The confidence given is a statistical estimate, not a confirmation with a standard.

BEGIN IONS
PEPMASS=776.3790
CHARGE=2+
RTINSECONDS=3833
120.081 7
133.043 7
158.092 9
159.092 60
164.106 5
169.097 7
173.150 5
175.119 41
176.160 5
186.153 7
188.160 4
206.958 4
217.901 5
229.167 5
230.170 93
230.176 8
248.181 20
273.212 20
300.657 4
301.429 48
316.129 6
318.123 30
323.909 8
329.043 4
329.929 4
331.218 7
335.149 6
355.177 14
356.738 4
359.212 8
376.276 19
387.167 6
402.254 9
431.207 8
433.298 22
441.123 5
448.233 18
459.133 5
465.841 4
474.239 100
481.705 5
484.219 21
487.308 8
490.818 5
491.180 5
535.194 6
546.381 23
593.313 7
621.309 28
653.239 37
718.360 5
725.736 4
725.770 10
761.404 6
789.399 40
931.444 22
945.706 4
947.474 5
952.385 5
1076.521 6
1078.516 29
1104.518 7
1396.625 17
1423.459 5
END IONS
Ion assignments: y1 +R at 175.119; y2 +C[Carbamidomethyl] at 335.149; y3 +I at 448.233; y7 at 931.444; y8 +F at 1078.516; b1 +[TMT6plex]-E at 359.212; b2 +D at 474.239; b3 +F at 621.309; b4 +P at 718.360; b5 +A at 789.399; b7 +WE at 1104.518; y1-NH3 at 158.092; y2-NH3 at 318.123; y3-NH3 at 431.207; a1 at 331.218; a3 at 593.313; a5 at 761.404; a7 at 1076.521; int. PA at 169.097; int. WE at 316.129; int. PAW at 355.177; int. AWE at 387.167; int. PAWE at 484.219; imm. F at 120.081; imm. C(cam) at 133.043; imm. W at 159.092; tag ion at 230.170
Proposed peptides:
1. [TMT6plex]-EDFPAWEIC[Carbamidomethyl]R 99%
Modifications: a TMT 6/10/11-plex tag on the N-terminus and carbamidomethylation on C9; Formula: C67[13C]4H103N16[15N]O20S; Precursor error: +2.8 ppm; Share of listed intensity explained: 62%; Source protein: Stabilizer of axonemal microtubules 2 (Saxo2, Q8BQB6); Residues: 283-292; Taxon: Mus musculus; Observed mass: 1550.743 Da; Order taken from the database: W6-E7

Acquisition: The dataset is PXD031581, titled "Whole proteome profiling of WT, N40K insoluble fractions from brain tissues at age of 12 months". Organism of origin: Mus musculus. Recorded for this sample: run type: fraction series; material: hippocampus; time: 12 months of age; extract: RIPA-insoluble fraction (8 M urea, 2% SDS); tmt mix: wild type and N40K transgenic; fraction: 34. For digestion, trypsin was used. Peptides were fragmented with HCD and the spectra were recorded on Q Exactive HF.